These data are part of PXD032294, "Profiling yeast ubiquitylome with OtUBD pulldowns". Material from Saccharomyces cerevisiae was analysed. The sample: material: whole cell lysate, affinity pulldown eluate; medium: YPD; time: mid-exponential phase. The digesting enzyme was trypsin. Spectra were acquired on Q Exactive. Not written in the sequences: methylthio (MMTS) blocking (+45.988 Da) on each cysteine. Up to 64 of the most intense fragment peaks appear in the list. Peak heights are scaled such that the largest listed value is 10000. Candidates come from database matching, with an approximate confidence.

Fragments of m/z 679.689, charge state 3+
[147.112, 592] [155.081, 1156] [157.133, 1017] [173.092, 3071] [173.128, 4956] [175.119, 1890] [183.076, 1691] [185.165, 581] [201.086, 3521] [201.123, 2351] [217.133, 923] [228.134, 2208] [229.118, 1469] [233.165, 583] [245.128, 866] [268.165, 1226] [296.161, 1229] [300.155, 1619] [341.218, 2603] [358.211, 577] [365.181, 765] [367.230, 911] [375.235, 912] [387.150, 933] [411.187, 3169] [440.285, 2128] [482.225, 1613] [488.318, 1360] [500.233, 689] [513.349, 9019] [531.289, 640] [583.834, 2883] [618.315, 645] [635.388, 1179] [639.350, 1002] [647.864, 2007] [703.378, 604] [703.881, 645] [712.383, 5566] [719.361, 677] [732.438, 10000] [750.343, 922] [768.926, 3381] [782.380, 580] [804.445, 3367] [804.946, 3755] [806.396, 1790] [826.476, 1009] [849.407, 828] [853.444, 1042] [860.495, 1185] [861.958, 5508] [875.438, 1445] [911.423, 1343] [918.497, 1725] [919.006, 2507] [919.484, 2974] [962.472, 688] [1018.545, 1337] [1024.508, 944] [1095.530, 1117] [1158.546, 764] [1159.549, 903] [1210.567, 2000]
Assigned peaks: 175.12 y_1+ +R; 375.24 y_3+ +LS; 488.32 y_4+ +I; 635.39 y_5+ +F; 732.44 y_6+ +P; 860.50 y_7+ +Q; 201.12 b_2+ +SI; 712.38 b_6+; 875.44 b_7+ +Y; 962.47 b_8+ +S; 358.21 y_3-NH3+; 1159.55 b_10-H2O+; 173.13 a_2+
Match: SILFHNYSSQQPFILSR
P(correct): 99%
Modified residues: none | Elemental formula: C94H141N25O26 | Share of listed intensity explained: 27% | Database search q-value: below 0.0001 | Protein: Vacuolar protein sorting-associated protein 33 (VPS33, P20795) | Residues: 564-580 | Taxon: Saccharomyces cerevisiae | Measured neutral mass: 2036.045 Da | Stretches of unproven order: S1-I2, L3-N6, S9-Q10, L15-S16